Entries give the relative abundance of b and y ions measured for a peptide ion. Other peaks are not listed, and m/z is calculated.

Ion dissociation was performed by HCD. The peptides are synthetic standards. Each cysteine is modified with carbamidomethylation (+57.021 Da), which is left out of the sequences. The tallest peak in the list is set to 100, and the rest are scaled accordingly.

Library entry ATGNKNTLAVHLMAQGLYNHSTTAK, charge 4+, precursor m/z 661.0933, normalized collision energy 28
#1 147.113,86 "y1"
#2 173.092,21 "b2"
#3 322.672,22 "y6²⁺"
#4 379.693,35 "y7²⁺"
#5 400.717,18 "b8²⁺"
#6 436.235,21 "b9²⁺"
#7 461.225,30 "y8²⁺"
#8 507.277,45 "y5"
#9 546.278,16 "y10²⁺"
#10 554.299,100 "b11²⁺"
#11 557.947,67 "y15³⁺"
#12 610.307,21 "y11²⁺"
#13 610.841,60 "b12²⁺"
#14 628.665,16 "b18³⁺"
#15 645.826,80 "y12²⁺"
#16 652.344,90 "y18³⁺"
#17 676.361,25 "b13²⁺"
#18 711.346,51 "y13²⁺"
#19 712.365,83 "b20³⁺"
#20 724.041,30 "y20³⁺"
#21 741.376,41 "b21³⁺"
#22 758.379,60 "y7"
#23 767.888,70 "y14²⁺"
#24 800.426,38 "b8"
#25 804.420,82 "b16²⁺"
#26 836.417,47 "y15²⁺"
#27 860.962,58 "b17²⁺"
#28 871.463,57 "b9"
#29 885.951,32 "y16²⁺"
#30 921.442,71 "y8"
#31 921.470,71 "y17²⁺"
#32 942.493,19 "b18²⁺"
#33 970.532,61 "b10"
#34 1034.526,17 "y9"

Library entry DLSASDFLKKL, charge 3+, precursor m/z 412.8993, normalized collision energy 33
#1 132.102,46 "y1"
#2 229.118,63 "b2"
#3 260.197,85 "y2"
#4 316.150,6 "b3"
#5 324.726,32 "y5²⁺"
#6 382.239,22 "y6²⁺"
#7 388.292,74 "y3"
#8 425.755,100 "y7²⁺"
#9 461.274,57 "y8²⁺"
#10 501.376,30 "y4"
#11 504.790,83 "y9²⁺"
#12 648.444,39 "y5"
#13 763.471,28 "y6"
#14 850.503,76 "y7"
#15 921.540,5 "y8"

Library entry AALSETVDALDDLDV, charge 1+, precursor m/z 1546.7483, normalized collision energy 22
#1 573.288,10 "b6"
#2 672.356,27 "b7"
#3 760.372,7 "y7"
#4 787.383,54 "b8"
#5 858.420,79 "b9"
#6 875.399,35 "y8"
#7 971.504,85 "b10"
#8 974.468,12 "y9"
#9 1075.515,15 "y10"
#10 1086.531,53 "b11"
#11 1201.558,84 "b12"
#12 1291.590,13 "y12"
#13 1314.642,100 "b13"
#14 1404.674,14 "y13"
#15 1429.669,86 "b14"

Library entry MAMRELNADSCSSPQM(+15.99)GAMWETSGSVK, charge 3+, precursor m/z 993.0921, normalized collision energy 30
#1 147.113,18 "y1"
#2 203.085,5 "b2"
#3 246.181,4 "y2"
#4 333.213,4 "y3"
#5 390.235,18 "y4"
#6 423.702,4 "b7²⁺"
#7 477.267,28 "y5"
#8 516.734,15 "b9²⁺"
#9 560.250,13 "b10²⁺"
#10 578.314,42 "y6"
#11 619.269,5 "b5"
#12 650.289,5 "y12²⁺"
#13 707.357,47 "y7"
#14 732.353,28 "b6"
#15 762.845,100 "y14²⁺"
#16 806.361,22 "y15²⁺"
#17 846.396,22 "b7"
#18 893.436,55 "y8"
#19 917.433,28 "b8"
#20 1024.477,42 "y9"
#21 1032.460,51 "b9"
#22 1095.514,16 "y10"
#23 1119.492,22 "b10"
#24 1152.535,48 "y11"
#25 1279.523,16 "b11"
#26 1299.571,23 "y12"
#27 1366.547,17 "b25²⁺"
#28 1366.555,17 "b12"
#29 1423.614,6 "y26²⁺"
#30 1427.629,15 "y13"
#31 1453.587,56 "b13"
#32 1524.682,21 "y14"

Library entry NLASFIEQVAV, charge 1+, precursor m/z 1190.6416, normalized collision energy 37
#1 228.134,100 "b2"
#2 299.171,56 "b3"
#3 386.203,12 "b4"
#4 533.272,10 "b5"

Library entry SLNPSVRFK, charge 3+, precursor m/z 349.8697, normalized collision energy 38
#1 147.113,25 "y1"
#2 201.123,15 "b2"
#3 294.181,15 "y2"
#4 315.166,1 "b3"
#5 318.695,3 "y5²⁺"
#6 367.221,18 "y6²⁺"
#7 424.243,1 "y7²⁺"
#8 450.282,15 "y3"
#9 549.351,28 "y4"
#10 598.320,1 "b6"
#11 636.383,100 "y5"
#12 733.436,38 "y6"

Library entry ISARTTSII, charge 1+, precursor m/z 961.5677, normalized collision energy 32
#1 201.123,5 "b2"
#2 428.262,25 "b4"
#3 529.309,6 "b5"
#4 690.414,7 "y6"
#5 717.389,9 "b7"
#6 761.452,7 "y7"
#7 830.473,25 "b8"
#8 848.484,100 "y8"

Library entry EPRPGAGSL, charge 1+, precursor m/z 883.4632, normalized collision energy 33
#1 383.204,5 "b3"
#2 501.267,12 "y6"
#3 657.368,3 "y7"
#4 752.369,3 "b8"
#5 754.421,100 "y8"

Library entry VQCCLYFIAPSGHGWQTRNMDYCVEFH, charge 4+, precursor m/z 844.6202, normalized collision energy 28
#1 156.077,70 "y1"
#2 228.134,91 "b2"
#3 303.145,39 "y2"
#4 388.165,23 "b3"
#5 432.188,14 "y3"
#6 531.256,8 "y4"
#7 661.280,10 "b5"
#8 691.287,8 "y5"
#9 740.983,64 "y18³⁺"
#10 764.662,46 "y19³⁺"
#11 802.357,15 "y20³⁺"
#12 803.035,10 "b20³⁺"
#13 851.379,12 "y21³⁺"
#14 854.350,20 "y6"
#15 893.377,10 "y13²⁺"
#16 905.734,11 "y22³⁺"
#17 921.888,14 "y14²⁺"
#18 943.428,10 "y23³⁺"
#19 971.411,17 "b7"
#20 990.417,6 "y15²⁺"
#21 1018.928,6 "y16²⁺"
#22 1062.444,15 "y17²⁺"
#23 1110.971,100 "y18²⁺"
#24 1138.528,9 "b19²⁺"
#25 1146.489,59 "y19²⁺"
#26 1203.031,20 "y20²⁺"
#27 1204.048,22 "b20²⁺"
#28 1276.565,15 "y21²⁺"
#29 1358.097,10 "y22²⁺"

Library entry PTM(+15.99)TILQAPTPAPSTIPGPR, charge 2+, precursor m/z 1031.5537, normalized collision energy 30
#1 175.119,2 "y1"
#2 199.108,6 "b2"
#3 272.172,2 "y2"
#4 329.193,1 "y3"
#5 346.143,24 "b3"
#6 426.246,39 "y4"
#7 447.191,41 "b4"
#8 539.330,4 "y5"
#9 560.275,26 "b5"
#10 673.359,16 "b6"
#11 801.417,10 "b7"
#12 808.462,7 "y16²⁺"
#13 824.462,13 "y8"
#14 872.455,14 "b8"
#15 895.500,2 "y9"
#16 992.552,18 "y10"
#17 1093.600,4 "y11"
#18 1190.653,100 "y12"
#19 1238.645,1 "b12"
#20 1261.690,38 "y13"
#21 1389.749,17 "y14"
#22 1502.833,15 "y15"

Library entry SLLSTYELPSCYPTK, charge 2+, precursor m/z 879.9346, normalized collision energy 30
#1 147.113,7 "y1"
#2 201.123,56 "b2"
#3 314.207,13 "b3"
#4 345.213,22 "y3"
#5 401.239,7 "b4"
#6 508.277,11 "y4"
#7 794.393,6 "b7"
#8 852.392,100 "y7"
#9 965.476,34 "y8"
#10 1094.519,34 "y9"
#11 1257.582,27 "y10"
#12 1358.630,15 "y11"
#13 1445.662,24 "y12"

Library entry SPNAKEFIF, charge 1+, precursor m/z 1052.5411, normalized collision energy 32
#1 185.092,20 "b2"
#2 299.135,32 "b3"
#3 370.172,91 "b4"
#4 498.267,43 "b5"
#5 627.310,100 "b6"
#6 683.376,16 "y5"
#7 754.413,6 "y6"
#8 774.378,89 "b7"
#9 887.462,60 "b8"

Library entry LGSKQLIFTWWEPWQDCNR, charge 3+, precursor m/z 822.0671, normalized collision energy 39
#1 171.113,22 "b2"
#2 175.119,62 "y1"
#3 225.100,5 "y3²⁺"
#4 258.145,10 "b3"
#5 449.193,55 "y3"
#6 488.209,9 "y7²⁺"
#7 514.298,18 "b5"
#8 564.219,23 "y4"
#9 627.382,23 "b6"
#10 692.278,32 "y5"
#11 740.466,15 "b7"
#12 878.357,28 "y6"
#13 975.410,100 "y7"
#14 988.583,8 "b9"
#15 1104.453,13 "y8"
#16 1290.532,10 "y9"